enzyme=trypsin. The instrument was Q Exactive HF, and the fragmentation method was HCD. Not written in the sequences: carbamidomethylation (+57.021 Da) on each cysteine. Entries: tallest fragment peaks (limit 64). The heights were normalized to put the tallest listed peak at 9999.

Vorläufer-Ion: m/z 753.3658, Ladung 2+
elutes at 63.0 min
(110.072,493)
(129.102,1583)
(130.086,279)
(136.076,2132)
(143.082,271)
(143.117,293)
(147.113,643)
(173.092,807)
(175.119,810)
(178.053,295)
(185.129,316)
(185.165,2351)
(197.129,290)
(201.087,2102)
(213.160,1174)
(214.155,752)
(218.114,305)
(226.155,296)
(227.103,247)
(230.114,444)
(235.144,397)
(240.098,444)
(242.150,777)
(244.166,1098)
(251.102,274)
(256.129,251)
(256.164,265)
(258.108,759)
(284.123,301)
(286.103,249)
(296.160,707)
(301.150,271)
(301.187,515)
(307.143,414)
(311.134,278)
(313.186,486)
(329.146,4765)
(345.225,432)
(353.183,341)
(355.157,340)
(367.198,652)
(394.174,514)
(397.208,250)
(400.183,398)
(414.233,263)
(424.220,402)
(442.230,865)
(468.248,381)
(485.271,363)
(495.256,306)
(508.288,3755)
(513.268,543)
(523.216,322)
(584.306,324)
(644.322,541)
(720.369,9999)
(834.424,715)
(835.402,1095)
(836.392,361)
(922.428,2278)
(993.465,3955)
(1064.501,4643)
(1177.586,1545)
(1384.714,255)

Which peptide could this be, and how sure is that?
1. AEQLAASDPDYGLR - 0.99

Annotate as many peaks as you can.
y1 at 175.119 | y3 at 345.225 | y4 at 508.288 | y6 at 720.369 | y7 at 835.402 | y8 at 922.428 | y9 at 993.465 | y10 at 1064.501 | y11 at 1177.586 | b2 at 201.087 | b3 at 329.146 | b4 at 442.230 | b5 at 513.268 | b6 at 584.306 | y12-18(2+) at 644.322 | b3-18 at 311.134 | b4-18 at 424.220 | b5-18 at 495.256 | a2 at 173.092 | a3 at 301.150 | a4 at 414.233 | a5 at 485.271 | internal AA at 143.082 | internal LA at 185.129 | internal QL-28 at 214.155 | internal AAS at 230.114 | internal EQ-18 at 240.098 | internal QL at 242.150 | internal LAA at 256.164 | internal EQ at 258.108 | internal QLA at 313.186 | imm. Y at 136.076

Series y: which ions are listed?
y1, y3, y4, y6, y7, y8, y9, y10 and y11.

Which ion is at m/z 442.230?
The identity of the m/z 442.230 peak is b4: the first 4 residues (AEQL), charge 1+.

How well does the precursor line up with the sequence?
The computed m/z is 753.3652; the error is therefore +0.8 ppm.

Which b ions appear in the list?
b2, b3, b4, b5 and b6.